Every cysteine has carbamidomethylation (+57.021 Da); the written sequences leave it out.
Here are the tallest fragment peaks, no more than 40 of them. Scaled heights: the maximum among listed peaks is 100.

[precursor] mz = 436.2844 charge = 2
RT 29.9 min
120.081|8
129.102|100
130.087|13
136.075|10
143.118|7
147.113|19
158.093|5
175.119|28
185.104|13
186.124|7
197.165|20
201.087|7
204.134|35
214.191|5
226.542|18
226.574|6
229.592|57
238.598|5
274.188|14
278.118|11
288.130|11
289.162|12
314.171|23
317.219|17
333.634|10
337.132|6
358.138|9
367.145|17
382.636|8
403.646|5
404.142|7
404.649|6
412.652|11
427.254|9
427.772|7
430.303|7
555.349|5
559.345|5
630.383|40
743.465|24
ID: KIAEILGK
Conf.: high, 99%
Could also be: n/a
Modifications: none
Chemical formula: C40H74N10O11
Theoretical neutral mass: 870.5539 Da
Intensity explained: 51%
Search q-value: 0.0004
Protein's organism: Fervidobacterium changbaicum
Residues whose order the peaks leave open: none
Matched peaks: 147.11 -> y1 | 204.13 -> y2 | 317.22 -> y3 | 430.30 -> y4 | 559.35 -> y5 | 630.38 -> y6 | 743.47 -> y7 | 555.35 -> b5 | 129.10 -> y1-H2O | 130.09 -> y1-NH3 | 186.12 -> y2-H2O | 214.19 -> a2 | 427.77 -> precursor-NH3++ | 314.17 -> IAE internal | 427.25 -> IAEI internal

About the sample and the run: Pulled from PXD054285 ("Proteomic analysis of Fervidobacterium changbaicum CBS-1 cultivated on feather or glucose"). The sample originates from Fervidobacterium changbaicum. Cleaved with trypsin. Spectra from Orbitrap Exploris 480.